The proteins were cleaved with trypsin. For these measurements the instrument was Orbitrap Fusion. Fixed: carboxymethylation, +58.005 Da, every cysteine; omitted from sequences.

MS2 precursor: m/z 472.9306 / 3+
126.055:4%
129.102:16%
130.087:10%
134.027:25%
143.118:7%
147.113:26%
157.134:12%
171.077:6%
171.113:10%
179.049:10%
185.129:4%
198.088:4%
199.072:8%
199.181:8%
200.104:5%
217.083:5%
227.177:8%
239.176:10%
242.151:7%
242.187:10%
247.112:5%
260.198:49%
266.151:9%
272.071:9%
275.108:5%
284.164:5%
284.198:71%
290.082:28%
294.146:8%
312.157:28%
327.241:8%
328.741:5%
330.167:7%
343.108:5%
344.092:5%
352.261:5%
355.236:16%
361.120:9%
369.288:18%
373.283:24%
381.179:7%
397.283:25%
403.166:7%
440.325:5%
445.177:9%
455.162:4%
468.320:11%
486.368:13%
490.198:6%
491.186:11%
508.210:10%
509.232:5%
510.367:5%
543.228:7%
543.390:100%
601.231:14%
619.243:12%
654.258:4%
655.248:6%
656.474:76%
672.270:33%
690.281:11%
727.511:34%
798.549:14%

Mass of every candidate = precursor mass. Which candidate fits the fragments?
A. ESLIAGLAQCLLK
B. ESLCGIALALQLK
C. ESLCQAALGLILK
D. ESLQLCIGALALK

The answer is C. Matched b and y fragment ions: 5 for A, 5 for B, 14 for C and 4 for D.

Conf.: confident
Peak labels:
129.10,y1-H2O
130.09,y1-NH3
143.12,LG-CO internal
147.11,y1
157.13,AL-CO internal
171.11,LG internal
185.13,AL internal
199.07,b2-H2O
199.18,LI-CO internal
200.10,QA internal
217.08,b2
227.18,LI internal
242.15,ALG internal
242.19,y2-H2O
247.11,LC-CO internal
260.20,y2
275.11,LC internal
284.20,LGL internal
290.08,CQ internal
312.16,b3-H2O
328.74,y6²⁺
330.17,b3
355.24,ALGL internal
361.12,CQA internal
373.28,y3
397.28,LGLI internal
403.17,LCQ internal
486.37,y4
490.20,SLCQ internal
491.19,b4
543.39,y5
601.23,b5-H2O
619.24,b5
656.47,y6
672.27,b6-H2O
690.28,b6
727.51,y7
798.55,y8